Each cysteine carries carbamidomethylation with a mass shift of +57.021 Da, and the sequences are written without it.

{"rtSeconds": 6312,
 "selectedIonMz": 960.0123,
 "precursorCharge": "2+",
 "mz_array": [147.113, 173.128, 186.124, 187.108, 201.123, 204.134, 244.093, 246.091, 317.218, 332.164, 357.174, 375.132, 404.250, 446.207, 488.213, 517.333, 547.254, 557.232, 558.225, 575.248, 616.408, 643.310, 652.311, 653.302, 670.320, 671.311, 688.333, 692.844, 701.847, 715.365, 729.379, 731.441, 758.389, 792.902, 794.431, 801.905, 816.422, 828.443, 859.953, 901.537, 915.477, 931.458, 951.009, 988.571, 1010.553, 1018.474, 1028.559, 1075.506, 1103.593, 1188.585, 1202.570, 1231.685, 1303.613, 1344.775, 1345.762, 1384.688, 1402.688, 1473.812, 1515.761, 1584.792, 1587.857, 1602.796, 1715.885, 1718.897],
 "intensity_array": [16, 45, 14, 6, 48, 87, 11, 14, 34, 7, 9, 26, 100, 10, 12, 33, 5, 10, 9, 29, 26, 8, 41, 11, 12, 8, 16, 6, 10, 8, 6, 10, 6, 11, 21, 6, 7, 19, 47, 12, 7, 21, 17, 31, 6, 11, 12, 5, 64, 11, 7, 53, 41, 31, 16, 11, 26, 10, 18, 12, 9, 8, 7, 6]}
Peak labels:
ion	m/z
y4	404.250
y2	204.134
y11	1103.593
y12	1231.685
b2	201.123
y16^2	859.953
a2	173.128
b12^2	652.311
b12	1303.613
y3	317.218
y5	517.333
y13	1344.775
y10	988.571
b5	575.248
b13	1402.688
internal-MNE	375.132
y6	616.408
b8	931.458
y15^2	794.431
b14	1515.761
p-H2O^2	951.009
y1	147.113
b6	688.333
y2-H2O	186.124
internal-MN	246.091
b6-H2O	670.320
b15-H2O	1584.792
internal-MNEL	488.213
y9	901.537
b13-H2O	1384.688
internal-NE	244.093
b15-H2O^2	792.902
b11	1188.585
b5-H2O	557.232
b13^2	701.847
y14	1473.812
b4	446.207
y15	1587.857
internal-NEL	357.174
b5-NH3	558.225
b12-H2O^2	643.310
b15	1602.796
b6-NH3	671.311
b16	1715.885
b3	332.164
b7	816.422
b13-H2O^2	692.844
y2-NH3	187.108
b15^2	801.905
y16	1718.897
b14^2	758.389
a5	547.254
b10	1075.506
Shortlist:
* TVMNELKDSGLDVISIGK (very strong)
Modifications: none
Formula: C82H143N21O29S
Explained intensity: 91%
Bond coverage: 16 of 17
Protein match: Phosphopentomutase (deoB, A0ABN3ZCT4)
Protein's organism: Bacillus atrophaeus
Order not fixed by the main ion series: T1-V2

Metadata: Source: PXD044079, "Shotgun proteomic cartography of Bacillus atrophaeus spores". The sample originates from Bacillus atrophaeus ATCC 9372. The protein sample was treated with trypsin for digestion. Measured on Q Exactive HF.